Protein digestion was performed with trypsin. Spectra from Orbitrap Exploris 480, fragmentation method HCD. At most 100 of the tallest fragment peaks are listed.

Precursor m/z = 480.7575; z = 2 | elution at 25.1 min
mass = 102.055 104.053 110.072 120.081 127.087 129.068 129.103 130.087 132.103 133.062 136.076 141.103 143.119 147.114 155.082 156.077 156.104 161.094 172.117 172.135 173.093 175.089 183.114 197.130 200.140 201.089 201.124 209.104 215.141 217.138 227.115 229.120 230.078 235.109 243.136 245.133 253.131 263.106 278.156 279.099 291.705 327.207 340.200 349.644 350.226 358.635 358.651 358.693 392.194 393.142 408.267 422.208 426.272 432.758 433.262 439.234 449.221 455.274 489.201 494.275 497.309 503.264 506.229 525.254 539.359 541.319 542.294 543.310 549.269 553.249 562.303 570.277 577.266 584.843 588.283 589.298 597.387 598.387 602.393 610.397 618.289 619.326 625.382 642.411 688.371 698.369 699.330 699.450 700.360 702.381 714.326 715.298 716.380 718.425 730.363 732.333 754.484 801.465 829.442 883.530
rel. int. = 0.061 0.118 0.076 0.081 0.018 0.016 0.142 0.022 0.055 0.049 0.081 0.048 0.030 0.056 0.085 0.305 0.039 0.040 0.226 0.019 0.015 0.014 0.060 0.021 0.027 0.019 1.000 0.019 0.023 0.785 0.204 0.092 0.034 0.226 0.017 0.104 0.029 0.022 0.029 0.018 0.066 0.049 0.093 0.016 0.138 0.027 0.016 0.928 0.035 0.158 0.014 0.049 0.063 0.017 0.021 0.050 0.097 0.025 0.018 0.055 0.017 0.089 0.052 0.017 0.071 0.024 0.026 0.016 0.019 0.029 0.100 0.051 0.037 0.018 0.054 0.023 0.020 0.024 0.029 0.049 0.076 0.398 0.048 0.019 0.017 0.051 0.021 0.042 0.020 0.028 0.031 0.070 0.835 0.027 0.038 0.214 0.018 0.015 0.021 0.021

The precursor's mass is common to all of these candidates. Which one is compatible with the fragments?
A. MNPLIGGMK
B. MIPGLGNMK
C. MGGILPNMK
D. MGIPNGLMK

The peptide is MIPGLGNMK (B).

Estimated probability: 99%
Identified fragments:
m/z 104.053: immonium M
m/z 129.103: y1-H2O
m/z 130.087: y1-NH3
m/z 147.114: y1
m/z 217.138: a2
m/z 245.133: b2
m/z 278.156: y2
m/z 358.693: y7²⁺
m/z 392.194: y3
m/z 439.234: PGLGN internal
m/z 449.221: y4
m/z 562.303: y5
m/z 570.277: PGLGNM internal
m/z 619.326: y6
m/z 716.380: y7